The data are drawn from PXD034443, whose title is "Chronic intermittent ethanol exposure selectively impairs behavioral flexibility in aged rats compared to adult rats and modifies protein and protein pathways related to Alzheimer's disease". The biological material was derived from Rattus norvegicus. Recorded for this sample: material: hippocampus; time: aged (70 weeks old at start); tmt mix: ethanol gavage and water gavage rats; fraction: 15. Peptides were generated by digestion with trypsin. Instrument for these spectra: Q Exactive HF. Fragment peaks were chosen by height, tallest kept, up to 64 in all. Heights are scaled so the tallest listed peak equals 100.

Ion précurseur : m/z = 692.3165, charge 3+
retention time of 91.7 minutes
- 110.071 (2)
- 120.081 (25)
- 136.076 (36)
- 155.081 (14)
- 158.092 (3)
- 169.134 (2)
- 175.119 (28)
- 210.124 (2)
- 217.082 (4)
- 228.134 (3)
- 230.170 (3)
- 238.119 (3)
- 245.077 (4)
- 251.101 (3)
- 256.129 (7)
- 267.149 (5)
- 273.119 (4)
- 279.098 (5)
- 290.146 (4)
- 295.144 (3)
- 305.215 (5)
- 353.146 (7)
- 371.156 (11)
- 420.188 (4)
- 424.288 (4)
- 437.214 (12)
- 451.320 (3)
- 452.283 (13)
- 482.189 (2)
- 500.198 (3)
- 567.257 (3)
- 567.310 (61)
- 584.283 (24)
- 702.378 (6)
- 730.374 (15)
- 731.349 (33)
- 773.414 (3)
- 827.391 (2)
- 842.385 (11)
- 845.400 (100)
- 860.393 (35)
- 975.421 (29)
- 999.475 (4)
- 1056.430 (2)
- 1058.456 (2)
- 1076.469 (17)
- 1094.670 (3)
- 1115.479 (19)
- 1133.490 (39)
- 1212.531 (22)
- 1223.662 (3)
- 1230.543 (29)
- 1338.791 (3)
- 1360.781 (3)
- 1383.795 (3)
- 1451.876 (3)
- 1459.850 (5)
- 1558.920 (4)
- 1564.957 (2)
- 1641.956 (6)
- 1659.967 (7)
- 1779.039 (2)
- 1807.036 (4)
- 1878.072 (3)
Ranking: {"[TMTpro]-FDYDPGTDEFFFDR": "firm, 99%"}
Mods: a TMTpro tag on the N-terminus
Error: -0.2 ppm
Explained intensity: 88%
Protein: Voltage-gated potassium channel KCNC3 (Kcnc3, Q01956)
Order not fixed by the main ion series: none
Labelled peaks:
  120.081 immonium F
  136.076 immonium Y
  155.081 internal PG
  158.092 y1-NH3
  175.119 y1
  217.082 internal TD
  238.119 internal PGT-H2O
  245.077 internal DE
  251.101 internal DY-CO
  256.129 internal PGT
  267.149 internal FF-CO
  273.119 y2-NH3
  279.098 internal DY
  290.146 y2
  295.144 internal FF
  305.215 intact tag
  371.156 internal DPGT
  420.188 y3-NH3
  424.288 a1
  437.214 y3
  452.283 b1
  500.198 internal PGTDE
  567.310 b2
  584.283 y4
  702.378 a3
  730.374 b3
  731.349 y5
  827.391 b4-H2O
  842.385 y6-H2O
  845.400 b4
  860.393 y6
  975.421 y7
  999.475 b6
  1058.456 y8-H2O
  1076.469 y8
  1115.479 y9-H2O
  1133.490 y9
  1212.531 y10-H2O
  1230.543 y10